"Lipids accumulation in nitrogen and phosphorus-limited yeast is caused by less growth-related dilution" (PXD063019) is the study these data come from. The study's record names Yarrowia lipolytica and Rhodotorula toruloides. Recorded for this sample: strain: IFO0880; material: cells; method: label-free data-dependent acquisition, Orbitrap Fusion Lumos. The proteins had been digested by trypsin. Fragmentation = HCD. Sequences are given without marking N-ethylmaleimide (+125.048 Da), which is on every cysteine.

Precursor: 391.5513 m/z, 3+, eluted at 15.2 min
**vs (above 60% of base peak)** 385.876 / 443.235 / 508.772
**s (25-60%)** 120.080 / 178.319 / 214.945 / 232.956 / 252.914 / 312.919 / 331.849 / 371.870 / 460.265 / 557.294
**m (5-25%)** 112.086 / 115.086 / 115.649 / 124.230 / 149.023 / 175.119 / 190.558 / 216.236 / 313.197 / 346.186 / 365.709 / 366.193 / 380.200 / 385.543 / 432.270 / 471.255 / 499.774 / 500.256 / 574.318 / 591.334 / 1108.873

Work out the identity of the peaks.
175.12 = y1; 346.19 = y3; 443.24 = y4; 508.77 = y9^2; 313.20 = b3; 460.27 = b4; 574.32 = b5; 365.71 = b6^2; 471.26 = b8^2; 499.77 = b9^2; 500.26 = y9-17^2; 432.27 = a4; 385.54 = parent-18^3; 385.88 = parent-17^3; 112.09 = immonium R-17; 120.08 = immonium F

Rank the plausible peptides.
RGVFNRPNGR (prob. 0.99)

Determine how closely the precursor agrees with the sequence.
From the calculated m/z, 391.5514, an error of -0.2 ppm follows.